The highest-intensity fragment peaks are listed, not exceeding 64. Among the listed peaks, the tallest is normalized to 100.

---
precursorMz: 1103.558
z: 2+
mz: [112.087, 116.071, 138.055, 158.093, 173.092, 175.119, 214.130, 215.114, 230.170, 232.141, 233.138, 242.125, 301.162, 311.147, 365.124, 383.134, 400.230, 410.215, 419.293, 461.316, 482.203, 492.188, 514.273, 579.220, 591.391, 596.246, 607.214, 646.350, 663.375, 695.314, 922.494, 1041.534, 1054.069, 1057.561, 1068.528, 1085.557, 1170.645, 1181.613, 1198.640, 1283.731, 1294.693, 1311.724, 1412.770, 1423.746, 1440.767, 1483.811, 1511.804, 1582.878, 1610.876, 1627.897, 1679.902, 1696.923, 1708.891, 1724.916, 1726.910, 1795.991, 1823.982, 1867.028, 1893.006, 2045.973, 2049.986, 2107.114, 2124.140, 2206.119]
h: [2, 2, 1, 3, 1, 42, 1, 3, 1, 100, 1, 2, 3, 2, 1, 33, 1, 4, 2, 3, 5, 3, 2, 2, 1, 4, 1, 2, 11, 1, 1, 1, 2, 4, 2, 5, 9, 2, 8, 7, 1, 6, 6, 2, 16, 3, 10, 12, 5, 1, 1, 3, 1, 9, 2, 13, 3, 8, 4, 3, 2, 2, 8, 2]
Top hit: [TMTpro]-RSDTGTYIIEAVNVC[Trioxidation]GR
Conf.: strong
Not ruled out: -
Theoretical neutral mass: 2205.1020 Da; Share of listed intensity explained: 85%; Bonds covered: 13 of 16; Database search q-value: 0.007; Protein: Titin (TTN, Q8WZ42); Residues: 14682-14698; Stretches of unproven order: S2-D3, T4-T6
Labelled peaks:
m/z 175.12: y1
m/z 232.14: y2
m/z 383.13: y3
m/z 482.20: y4
m/z 596.25: y5
m/z 695.31: y6
m/z 461.32: b1
m/z 663.38: b3
m/z 922.49: b6
m/z 1085.56: b7
m/z 1198.64: b8
m/z 1311.72: b9
m/z 1440.77: b10
m/z 1511.80: b11
m/z 1610.88: b12
m/z 1724.92: b13
m/z 1823.98: b14
m/z 158.09: y1-NH3
m/z 214.13: y2-H2O
m/z 215.11: y2-NH3
m/z 365.12: y3-H2O
m/z 579.22: y5-NH3
m/z 646.35: b3-NH3
m/z 1068.53: b7-NH3
m/z 1181.61: b8-NH3
m/z 1294.69: b9-NH3
m/z 1423.75: b10-NH3
m/z 1057.56: a7
m/z 1170.65: a8
m/z 1283.73: a9
m/z 1412.77: a10
m/z 1483.81: a11
m/z 1582.88: a12
m/z 1696.92: a13
m/z 1795.99: a14
m/z 2206.12: prec
m/z 112.09: imm. R-NH3

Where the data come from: This sample is of Homo sapiens origin. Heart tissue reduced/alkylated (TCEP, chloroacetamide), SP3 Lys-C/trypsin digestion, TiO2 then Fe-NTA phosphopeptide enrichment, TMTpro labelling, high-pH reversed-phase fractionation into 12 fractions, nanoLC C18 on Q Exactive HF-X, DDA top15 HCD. The proteins had been digested by trypsin. The experiment used Q Exactive HF-X as its mass spectrometer. Multiply charged fragments may be listed at their singly charged m/z, since the data were charge-deconvoluted.